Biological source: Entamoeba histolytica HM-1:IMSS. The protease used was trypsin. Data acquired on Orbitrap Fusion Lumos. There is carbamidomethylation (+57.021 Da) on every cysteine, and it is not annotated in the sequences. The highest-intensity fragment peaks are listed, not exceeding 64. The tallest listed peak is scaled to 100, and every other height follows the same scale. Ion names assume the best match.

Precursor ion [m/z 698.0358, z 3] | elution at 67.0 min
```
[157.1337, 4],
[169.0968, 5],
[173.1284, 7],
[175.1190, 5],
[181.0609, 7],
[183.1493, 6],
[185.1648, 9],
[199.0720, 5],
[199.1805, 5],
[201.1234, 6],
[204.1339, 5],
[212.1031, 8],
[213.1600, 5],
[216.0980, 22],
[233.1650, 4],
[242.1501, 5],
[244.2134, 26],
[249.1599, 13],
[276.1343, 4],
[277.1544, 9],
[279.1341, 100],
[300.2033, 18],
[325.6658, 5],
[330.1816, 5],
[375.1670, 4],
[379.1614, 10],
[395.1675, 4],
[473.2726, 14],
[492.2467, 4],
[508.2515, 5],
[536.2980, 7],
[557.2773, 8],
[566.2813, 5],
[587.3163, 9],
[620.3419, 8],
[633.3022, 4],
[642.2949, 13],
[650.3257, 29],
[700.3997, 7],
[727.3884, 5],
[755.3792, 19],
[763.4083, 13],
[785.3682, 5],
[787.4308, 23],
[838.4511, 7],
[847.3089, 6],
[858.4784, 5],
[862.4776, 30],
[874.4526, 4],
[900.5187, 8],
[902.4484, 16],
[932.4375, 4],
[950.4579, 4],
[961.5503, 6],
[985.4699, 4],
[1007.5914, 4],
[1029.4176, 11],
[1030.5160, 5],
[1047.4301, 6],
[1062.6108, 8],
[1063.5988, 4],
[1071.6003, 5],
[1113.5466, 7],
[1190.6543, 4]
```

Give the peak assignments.
175.1190 y1 +R, 650.3257 y5, 325.6658 y5^2+, 763.4083 y6 +I, 862.4776 y7 +V, 961.5503 y8 +V, 1190.6543 y10 +QT, 642.2949 b5, 755.3792 b6 +L, 902.4484 b7 +F, 1030.5160 b8 +Q, 566.2813 b9^2+ +T, 633.3022 y5-NH3, 587.3163 y10-NH3^2+, 1113.5466 b9-H2O, 557.2773 b9-H2O^2+, 727.3884 a6, 874.4526 a7, 379.1614 int. QSY

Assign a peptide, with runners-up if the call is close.
RQENNLFQTVVIPQSYR 99%

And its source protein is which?
Chaperone DnaJ C-terminal domain-containing protein (EHI_110530, C4LUA2), residues 425 to 441 (other genes whose proteins hold it: 1).

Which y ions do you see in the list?
y1, y5, y6, y7, y8 and y10.